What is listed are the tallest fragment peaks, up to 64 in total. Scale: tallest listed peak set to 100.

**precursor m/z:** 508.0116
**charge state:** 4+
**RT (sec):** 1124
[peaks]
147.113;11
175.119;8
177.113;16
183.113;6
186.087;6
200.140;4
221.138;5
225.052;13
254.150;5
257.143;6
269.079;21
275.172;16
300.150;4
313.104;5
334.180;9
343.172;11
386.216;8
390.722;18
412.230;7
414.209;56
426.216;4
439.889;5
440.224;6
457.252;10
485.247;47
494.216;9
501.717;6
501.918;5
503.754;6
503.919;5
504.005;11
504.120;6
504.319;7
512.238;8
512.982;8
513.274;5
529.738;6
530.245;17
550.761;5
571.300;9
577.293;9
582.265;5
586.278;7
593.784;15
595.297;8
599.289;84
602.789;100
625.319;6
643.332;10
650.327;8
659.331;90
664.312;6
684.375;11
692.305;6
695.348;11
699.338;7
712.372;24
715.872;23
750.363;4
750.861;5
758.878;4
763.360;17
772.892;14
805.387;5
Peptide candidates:
1) RDAAANLIGRYEGETHGAK (0.99)
Modifications: none; Elemental formula: C85H137N29O29; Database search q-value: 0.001; Source protein: N-carbamoyl-L-amino acid hydrolase (CCNA_02686, A0A0H3CAG9); Residues: 59-77; Precursor neutral mass: 2028.017 Da
Peak annotations: 147.113: y1, 186.087: internal AN, 200.140: y2-H2O, 257.143: y5(2+), 275.172: y3, 300.150: b6(2+), 343.172: b3, 386.216: a4, 412.230: y4, 414.209: b4, 439.889: y12(3+), 440.224: y12(3+) 13C, 457.252: a5, 485.247: b5, 503.754: parent-NH3(4+), 504.005: parent-NH3(4+) 13C, 513.274: y5, 582.265: b6-NH3, 593.784: y11-H2O(2+), 599.289: b6, 602.789: y11(2+), 650.327: y12-H2O(2+), 659.331: y12(2+), 684.375: a7, 695.348: b7-NH3, 699.338: y7, 712.372: b7, 715.872: y13(2+), 750.363: b14-NH3(2+), 750.861: b14-NH3(2+) 13C, 758.878: b14(2+), 772.892: y14(2+)

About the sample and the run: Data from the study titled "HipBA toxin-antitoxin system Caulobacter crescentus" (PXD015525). The sample comes from Caulobacter vibrioides NA1000. Conditions of this sample: strain: NA1000; material: cells; genotype: wild type; time: exponential phase; medium: PYE; extract: SCX fraction, IMAC phosphopeptide enrichment. Cleavage enzyme: trypsin. These are HCD spectra acquired on Q Exactive.